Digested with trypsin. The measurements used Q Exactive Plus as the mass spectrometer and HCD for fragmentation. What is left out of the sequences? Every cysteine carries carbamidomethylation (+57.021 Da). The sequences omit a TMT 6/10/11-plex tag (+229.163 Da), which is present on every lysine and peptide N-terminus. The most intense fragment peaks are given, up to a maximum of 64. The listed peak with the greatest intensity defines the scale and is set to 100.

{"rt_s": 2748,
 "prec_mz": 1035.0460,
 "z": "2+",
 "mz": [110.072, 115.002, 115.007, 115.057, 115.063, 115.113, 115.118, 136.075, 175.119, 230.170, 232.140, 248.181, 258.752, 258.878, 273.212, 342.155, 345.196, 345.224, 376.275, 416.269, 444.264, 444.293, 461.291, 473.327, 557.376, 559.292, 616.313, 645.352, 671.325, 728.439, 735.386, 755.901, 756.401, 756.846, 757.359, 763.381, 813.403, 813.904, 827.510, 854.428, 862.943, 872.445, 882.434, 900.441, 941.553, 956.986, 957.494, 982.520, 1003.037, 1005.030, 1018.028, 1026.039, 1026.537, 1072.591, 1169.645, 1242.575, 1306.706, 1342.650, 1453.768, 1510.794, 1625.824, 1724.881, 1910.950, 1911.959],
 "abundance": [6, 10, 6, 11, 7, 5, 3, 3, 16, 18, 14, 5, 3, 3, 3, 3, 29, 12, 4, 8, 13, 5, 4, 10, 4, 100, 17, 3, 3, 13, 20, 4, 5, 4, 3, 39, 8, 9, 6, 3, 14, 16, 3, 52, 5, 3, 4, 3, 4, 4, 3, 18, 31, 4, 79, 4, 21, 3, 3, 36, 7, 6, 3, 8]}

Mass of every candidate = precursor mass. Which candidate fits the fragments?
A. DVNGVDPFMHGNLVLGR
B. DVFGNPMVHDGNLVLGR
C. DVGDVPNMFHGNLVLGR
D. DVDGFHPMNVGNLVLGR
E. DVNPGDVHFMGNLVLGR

D
Matching b and y ions: 15 for A, 14 for B, 16 for C, 23 for D and 15 for E.

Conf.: very strong, 99%
What each peak is: 110.07 (imm H), 175.12 (y1+), 230.17 (intact tag), 232.14 (y2+), 342.16 (internal GFH), 345.20 (b1+), 345.22 (y3+), 416.27 (a2+), 444.26 (b2+), 444.29 (y4+), 557.38 (y5+), 559.29 (b3+), 616.31 (b4+), 671.33 (b10++), 728.44 (y7+), 735.39 (a5+), 755.90 (y14++), 756.40 (y14++ isotope), 763.38 (b5+), 813.40 (b13++), 813.90 (b13++ isotope), 827.51 (y8+), 854.43 (b14-NH3++), 872.45 (a6+), 882.43 (b6-H2O+), 900.44 (b6+), 941.55 (y9+), 1026.04 (p-H2O++), 1026.54 (p-NH3++), 1072.59 (y10+), 1169.65 (y11+), 1242.58 (b9+), 1306.71 (y12+), 1453.77 (y13+), 1510.79 (y14+)